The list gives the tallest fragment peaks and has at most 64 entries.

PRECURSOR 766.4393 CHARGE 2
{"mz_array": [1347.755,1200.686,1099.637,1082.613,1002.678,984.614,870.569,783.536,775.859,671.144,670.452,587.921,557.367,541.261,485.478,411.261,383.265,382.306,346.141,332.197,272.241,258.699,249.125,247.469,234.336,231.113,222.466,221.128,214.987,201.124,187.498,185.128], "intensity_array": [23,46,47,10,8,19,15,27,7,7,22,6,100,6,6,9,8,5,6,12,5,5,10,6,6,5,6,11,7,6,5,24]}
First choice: AIFTDNSLLPSLIK
ID confidence: 99%
Other candidates: n/a
Modifications: none
Chemical formula: C71H118N16O21
Monoisotopic mass: 1530.8657 Da
Intensity explained: 81%
From protein: Long-chain-fatty-acid--CoA ligase 1 (FAA1, P30624)
Protein's organism: Saccharomyces cerevisiae
Residues whose order the peaks leave open: A1-I2, P10-K14
Peaks accounted for: {"557.367": "y5", "670.452": "y6 +L", "783.536": "y7 +L", "870.569": "y8 +S", "984.614": "y9 +N", "1099.637": "y10 +D", "1200.686": "y11 +T", "1347.755": "y12 +F", "185.128": "b2 +AI", "332.197": "b3 +F", "383.265": "y7-H2O++", "1082.613": "y10-NH3", "201.124": "int. SL", "221.128": "int. FT-CO", "231.113": "int. FT-H2O", "249.125": "int. FT", "411.261": "int. SLLP"}

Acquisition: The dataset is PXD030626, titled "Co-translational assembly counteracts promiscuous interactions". Species sampled: Saccharomyces cerevisiae. Experimental condition: material: affinity pull-down eluate. The protein sample was treated with trypsin for digestion. Source instrument: Orbitrap Fusion Lumos. Charge deconvolution was applied to those fragments whose charge was readable.